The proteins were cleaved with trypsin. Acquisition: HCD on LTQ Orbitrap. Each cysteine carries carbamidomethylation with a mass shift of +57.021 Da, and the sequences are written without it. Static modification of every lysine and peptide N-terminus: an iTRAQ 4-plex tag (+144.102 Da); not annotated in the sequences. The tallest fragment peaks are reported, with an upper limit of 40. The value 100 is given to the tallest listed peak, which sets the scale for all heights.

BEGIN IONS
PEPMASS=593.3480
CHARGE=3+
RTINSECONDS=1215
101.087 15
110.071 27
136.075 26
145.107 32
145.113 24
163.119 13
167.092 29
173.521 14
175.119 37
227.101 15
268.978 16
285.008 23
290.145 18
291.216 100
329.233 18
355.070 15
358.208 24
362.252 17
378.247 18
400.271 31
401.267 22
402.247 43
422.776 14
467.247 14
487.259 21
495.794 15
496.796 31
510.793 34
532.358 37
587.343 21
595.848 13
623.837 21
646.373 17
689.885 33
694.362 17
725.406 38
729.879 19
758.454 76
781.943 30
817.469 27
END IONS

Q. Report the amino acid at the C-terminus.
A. Lysine, written K.

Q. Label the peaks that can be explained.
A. 291.216 (y1), 532.358 (y3), 758.454 (y5), 595.848 (y7 2+), 646.373 (y8 2+), 689.885 (y9 2+), 725.406 (y10 2+), 781.943 (y11 2+), 329.233 (b2), 400.271 (b3), 510.793 (b7 2+), 623.837 (b9 2+), 401.267 (y2-H2O), 402.247 (y2-NH3), 587.343 (precursor-H2O 3+), 227.101 (internal-PE)

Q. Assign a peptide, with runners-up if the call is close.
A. ALASTCKPELQK, 99%

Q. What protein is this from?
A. Protein Niban 1 (NIBAN1, Q9BZQ8), residues 511 to 522.

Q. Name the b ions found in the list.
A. b2, b3, b7 and b9.